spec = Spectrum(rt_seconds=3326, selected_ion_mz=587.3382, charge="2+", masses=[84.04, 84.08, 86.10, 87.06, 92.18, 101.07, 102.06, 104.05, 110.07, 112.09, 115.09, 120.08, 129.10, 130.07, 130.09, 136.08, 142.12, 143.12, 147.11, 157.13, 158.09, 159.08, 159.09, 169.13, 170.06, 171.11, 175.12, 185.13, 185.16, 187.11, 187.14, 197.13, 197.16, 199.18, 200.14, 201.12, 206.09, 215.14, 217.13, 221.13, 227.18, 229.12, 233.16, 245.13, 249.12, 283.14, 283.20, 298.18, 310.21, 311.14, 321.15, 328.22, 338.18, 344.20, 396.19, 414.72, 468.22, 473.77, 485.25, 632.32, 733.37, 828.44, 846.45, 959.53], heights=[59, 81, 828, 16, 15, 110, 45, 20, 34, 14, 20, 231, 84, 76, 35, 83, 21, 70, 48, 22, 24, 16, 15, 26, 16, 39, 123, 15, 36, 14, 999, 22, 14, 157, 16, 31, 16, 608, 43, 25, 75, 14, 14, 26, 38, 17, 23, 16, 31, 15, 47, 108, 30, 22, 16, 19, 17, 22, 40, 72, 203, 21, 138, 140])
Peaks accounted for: 175.12 = y1; 338.18 = y2; 485.25 = y3; 632.32 = y4; 733.37 = y5; 846.45 = y6; 959.53 = y7; 215.14 = b2; 328.22 = b3; 158.09 = y1-NH3; 321.15 = y2-NH3; 468.22 = y3-NH3; 828.44 = y6-H2O; 414.72 = y6-H2O++; 197.13 = b2-H2O; 310.21 = b3-H2O; 187.14 = a2; 199.18 = internal LL-CO; 221.13 = internal TF-CO; 227.18 = internal LL; 249.12 = internal TF; 283.14 = internal FY-CO; 311.14 = internal FY; 396.19 = internal TFF; 86.10 = L/I immonium; 112.09 = R-NH3 immonium; 120.08 = F immonium; 136.08 = Y immonium
Best candidate: TLLLTFFYR
Confidence: high
Next best: none found
Modified residues: none; Calculated mass: 1172.6594 Da; Precursor error: +2.1 ppm; Explained intensity: 78%; Protein: DNA gyrase subunit B (gyrB, B6EP49); Organism: Aliivibrio salmonicida; Precursor neutral mass: 1172.662 Da; Order not fixed by the main ion series: T1-L2

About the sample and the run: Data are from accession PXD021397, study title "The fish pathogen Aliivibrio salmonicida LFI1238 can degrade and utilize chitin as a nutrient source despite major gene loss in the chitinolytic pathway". Organism: Aliivibrio salmonicida LFI1238. Sample details: strain: LFI1238; medium: minimal medium with 1% beta-chitin as sole carbon source; time: mid-exponential phase. The protease here was trypsin. The spectra come from Q Exactive, and fragmentation was by HCD.